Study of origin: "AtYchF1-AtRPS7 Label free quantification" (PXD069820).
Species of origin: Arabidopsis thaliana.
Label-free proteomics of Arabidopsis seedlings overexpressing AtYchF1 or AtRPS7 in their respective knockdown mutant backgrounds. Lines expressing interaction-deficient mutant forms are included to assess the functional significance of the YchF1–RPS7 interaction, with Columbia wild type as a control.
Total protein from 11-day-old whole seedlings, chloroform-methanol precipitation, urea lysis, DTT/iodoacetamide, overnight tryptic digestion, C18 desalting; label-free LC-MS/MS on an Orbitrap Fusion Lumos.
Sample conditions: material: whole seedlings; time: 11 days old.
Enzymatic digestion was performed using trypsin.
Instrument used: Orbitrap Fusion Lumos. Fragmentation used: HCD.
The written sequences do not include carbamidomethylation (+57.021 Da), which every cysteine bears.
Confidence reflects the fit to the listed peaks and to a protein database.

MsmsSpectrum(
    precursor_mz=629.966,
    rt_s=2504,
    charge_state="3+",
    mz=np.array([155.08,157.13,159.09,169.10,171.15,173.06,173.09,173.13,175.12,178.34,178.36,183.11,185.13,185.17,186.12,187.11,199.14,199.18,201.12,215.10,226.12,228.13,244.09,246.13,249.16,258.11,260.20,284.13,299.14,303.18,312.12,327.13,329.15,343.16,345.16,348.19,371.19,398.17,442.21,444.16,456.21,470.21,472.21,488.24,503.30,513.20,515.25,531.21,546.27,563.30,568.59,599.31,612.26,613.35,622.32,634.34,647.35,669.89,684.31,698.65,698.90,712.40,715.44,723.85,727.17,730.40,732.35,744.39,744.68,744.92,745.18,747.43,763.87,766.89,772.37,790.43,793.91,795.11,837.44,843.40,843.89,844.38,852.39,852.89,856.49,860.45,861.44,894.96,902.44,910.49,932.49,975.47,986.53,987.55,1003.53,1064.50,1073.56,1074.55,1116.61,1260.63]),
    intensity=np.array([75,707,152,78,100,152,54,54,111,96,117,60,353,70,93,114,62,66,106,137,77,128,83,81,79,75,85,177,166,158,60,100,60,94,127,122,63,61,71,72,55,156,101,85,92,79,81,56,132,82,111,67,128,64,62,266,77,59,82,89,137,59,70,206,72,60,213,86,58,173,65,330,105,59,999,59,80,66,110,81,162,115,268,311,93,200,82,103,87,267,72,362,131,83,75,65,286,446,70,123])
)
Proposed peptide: ALCPGEWVDKWNEQR
How sure: secure, 99%
Molecular formula: C83H122N24O25S
Theoretical neutral mass: 1886.8734 Da
Share of listed intensity explained: 46%
Peak assignments:
157.13 a(2)
159.09 immonium W
175.12 y(1)
185.13 b(2)
284.13 PGE internal
303.18 y(2)
345.16 b(3)
442.21 b(4)
444.16 CPGE internal
470.21 PGEW internal
488.24 y(7)^2+
515.25 y(12)^3+
546.27 y(4)
568.59 y(13)^3+
684.31 PGEWVD internal
723.85 y(11)^2+
732.35 y(5)
763.87 y(12)-17^2+
772.37 y(12)^2+
843.40 y(6)-17
843.89 y(13)-17^2+
852.39 y(13)^2+
852.89 y(13)^2+ iso1
860.45 y(6)
975.47 y(7)
1074.55 y(8)
1260.63 y(9)
Probably mixed in: AIYYLATDSLK/2 at m/z 629.34, with y(2) 260.20, b(3) 348.19, y(6) 634.34, y(7) 747.43, y(8) 910.49, y(9) 1073.56